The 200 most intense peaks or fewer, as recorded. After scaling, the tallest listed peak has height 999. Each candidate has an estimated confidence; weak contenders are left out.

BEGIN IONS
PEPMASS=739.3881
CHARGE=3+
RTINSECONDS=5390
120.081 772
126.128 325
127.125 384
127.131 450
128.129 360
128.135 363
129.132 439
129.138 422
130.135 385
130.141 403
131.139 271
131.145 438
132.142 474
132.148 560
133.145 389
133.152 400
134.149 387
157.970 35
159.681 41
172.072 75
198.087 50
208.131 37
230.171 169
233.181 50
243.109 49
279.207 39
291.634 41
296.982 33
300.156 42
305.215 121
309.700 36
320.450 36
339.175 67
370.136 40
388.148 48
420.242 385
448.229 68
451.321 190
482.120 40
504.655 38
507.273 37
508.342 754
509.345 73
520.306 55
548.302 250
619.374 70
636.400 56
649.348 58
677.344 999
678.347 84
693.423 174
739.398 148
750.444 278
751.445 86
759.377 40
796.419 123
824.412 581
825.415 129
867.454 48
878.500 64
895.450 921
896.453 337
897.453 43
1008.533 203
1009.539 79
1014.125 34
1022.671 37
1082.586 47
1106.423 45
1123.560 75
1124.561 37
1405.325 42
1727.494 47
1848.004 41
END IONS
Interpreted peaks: 120.081 immonium F, 126.128 reporter ion, 127.125 reporter ion, 127.131 reporter ion, 128.129 reporter ion, 128.135 reporter ion, 129.132 reporter ion, 129.138 reporter ion, 130.135 reporter ion, 130.141 reporter ion, 131.139 reporter ion, 131.145 reporter ion, 132.142 reporter ion, 132.148 reporter ion, 133.145 reporter ion, 133.152 reporter ion, 134.149 reporter ion, 172.072 int. NG, 243.109 int. NGA, 300.156 int. AID, 305.215 tag ion, 388.148 int. DTNG, 420.242 b1, 451.321 y1, 508.342 y2, 509.345 y2 iso1, 520.306 a2, 548.302 b2, 619.374 y3-NH3, 636.400 y3, 649.348 a3, 677.344 b3, 678.347 b3 iso1, 693.423 y4, 750.444 y5, 751.445 y5 iso1, 796.419 a4, 824.412 b4, 825.415 b4 iso1, 867.454 a5, 878.500 y7, 895.450 b5, 896.453 b5 iso1, 897.453 b5 iso2, 1008.533 b6, 1009.539 b6 iso1, 1123.560 b7, 1124.561 b7 iso1
Putative IDs:
1) [+304.2071]-DQEFAIDTNGAGGQGK[+304.2071]	0.99
Modified residues: a TMTpro tag on the N-terminus and a TMTpro tag on K16; Formula: C82[13C]14H152N22[15N]4O33; Backbone bonds with an ion: 13 of 15; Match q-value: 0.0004; From protein: Filamin B (Flnb, A0A0G2JXT8); Position in protein: 961-976

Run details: The sample was taken from Rattus norvegicus. Sample details: material: whole brain. For digestion, trypsin was used. Spectra were acquired by HCD fragmentation; the instrument was Orbitrap Fusion.